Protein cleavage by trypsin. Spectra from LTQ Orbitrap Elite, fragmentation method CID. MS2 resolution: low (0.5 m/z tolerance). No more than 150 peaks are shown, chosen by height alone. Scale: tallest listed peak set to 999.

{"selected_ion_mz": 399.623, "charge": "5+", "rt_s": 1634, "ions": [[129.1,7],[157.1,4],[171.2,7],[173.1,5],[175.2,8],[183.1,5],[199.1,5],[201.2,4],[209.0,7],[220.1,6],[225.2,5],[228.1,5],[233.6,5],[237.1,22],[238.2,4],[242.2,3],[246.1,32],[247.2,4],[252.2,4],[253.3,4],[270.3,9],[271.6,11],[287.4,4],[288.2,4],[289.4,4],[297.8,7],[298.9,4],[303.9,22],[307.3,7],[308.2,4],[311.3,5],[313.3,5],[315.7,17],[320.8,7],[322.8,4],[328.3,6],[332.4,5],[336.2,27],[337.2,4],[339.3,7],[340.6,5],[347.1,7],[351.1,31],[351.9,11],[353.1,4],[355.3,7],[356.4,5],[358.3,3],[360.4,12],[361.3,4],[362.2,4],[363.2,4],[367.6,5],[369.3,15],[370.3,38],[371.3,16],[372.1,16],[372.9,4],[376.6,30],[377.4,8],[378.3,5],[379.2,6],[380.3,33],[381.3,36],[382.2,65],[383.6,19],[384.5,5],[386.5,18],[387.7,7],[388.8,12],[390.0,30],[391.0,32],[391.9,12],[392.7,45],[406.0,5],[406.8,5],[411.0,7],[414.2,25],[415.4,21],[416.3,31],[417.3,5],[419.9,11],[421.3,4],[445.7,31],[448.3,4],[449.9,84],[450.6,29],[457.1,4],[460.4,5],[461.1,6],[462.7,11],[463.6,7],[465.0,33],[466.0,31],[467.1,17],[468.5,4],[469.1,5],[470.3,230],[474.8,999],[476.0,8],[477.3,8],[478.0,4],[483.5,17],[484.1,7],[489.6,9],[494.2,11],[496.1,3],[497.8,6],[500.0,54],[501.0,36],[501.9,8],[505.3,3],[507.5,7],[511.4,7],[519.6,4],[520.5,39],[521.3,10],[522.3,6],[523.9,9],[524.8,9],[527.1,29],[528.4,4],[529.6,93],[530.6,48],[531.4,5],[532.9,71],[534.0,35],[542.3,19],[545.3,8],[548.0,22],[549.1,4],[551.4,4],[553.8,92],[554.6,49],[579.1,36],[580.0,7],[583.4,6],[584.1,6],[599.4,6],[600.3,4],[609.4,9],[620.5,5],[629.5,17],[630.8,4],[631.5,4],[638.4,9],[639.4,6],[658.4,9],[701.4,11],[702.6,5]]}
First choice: VVHASDKTVEVKPGMK(ac)AR (0.95)
PTMs: acetylation on K16
Monoisotopic mass: 1993.0779 Da
Share of listed intensity explained: 9%
Bond coverage: 5 of 17
From protein: Histone acetyltransferase p300 (EP300, Q09472)
Protein positions: 1325-1342
Organism: Homo sapiens
Observed mass: 1993.079 Da
Ions assigned: 246.1 y2; 336.2 b3; 416.3 y3; 417.3 y3 isotope; 529.6 y9(2+); 553.8 y15(3+); 579.1 y10(2+)